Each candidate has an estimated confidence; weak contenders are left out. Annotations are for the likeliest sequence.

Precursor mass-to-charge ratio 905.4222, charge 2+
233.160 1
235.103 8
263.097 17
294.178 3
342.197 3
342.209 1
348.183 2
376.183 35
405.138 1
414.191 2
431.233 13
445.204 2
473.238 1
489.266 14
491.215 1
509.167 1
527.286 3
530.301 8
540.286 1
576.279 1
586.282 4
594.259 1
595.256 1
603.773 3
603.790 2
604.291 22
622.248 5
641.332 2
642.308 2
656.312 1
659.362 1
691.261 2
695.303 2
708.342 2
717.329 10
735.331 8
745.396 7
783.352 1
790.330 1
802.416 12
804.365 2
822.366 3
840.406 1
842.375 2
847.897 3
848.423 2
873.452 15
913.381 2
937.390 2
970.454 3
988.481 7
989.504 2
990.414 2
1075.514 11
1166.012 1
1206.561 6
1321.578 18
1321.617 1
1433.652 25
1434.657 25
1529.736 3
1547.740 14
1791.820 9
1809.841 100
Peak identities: y2 +FK at 294.18, y6 at 745.40, y7 +G at 802.42, y8 +A at 873.45, y9 +D at 988.48, y10 +S at 1075.51, y11 +M at 1206.56, y11^2 at 603.79, y12 +D at 1321.58, y13 +L at 1434.66, y14 +L at 1547.74, y15^2 +F at 847.90, b2 +DF at 263.10, b3 +L at 376.18, b4 +L at 489.27, b5 +D at 604.29, b6 +M at 735.33, b7 +S at 822.37, b8 +D at 937.39, y9-H2O at 970.45, y11-NH3^2 at 595.26, y14-H2O at 1529.74, b5-H2O at 586.28, b6-H2O at 717.33, b7-H2O at 804.37, b9-H2O at 990.41, a2 at 235.10, a3 at 348.18, precursor at 1809.84, internal-LLD at 342.20, internal-MSDA at 405.14, internal-LLDM at 473.24
Best hit: DFLLDMSDAGAQVH(+15.99)FK
Match confidence: near certain, 99%
Modified residues: oxidation on H14; Monoisotopic mass: 1808.8403 Da; Intensity explained: 78%; Precursor neutral mass: 1808.830 Da; Residues whose order the peaks leave open: A11-H14, F15-K16

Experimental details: Proteolysis was carried out with trypsin.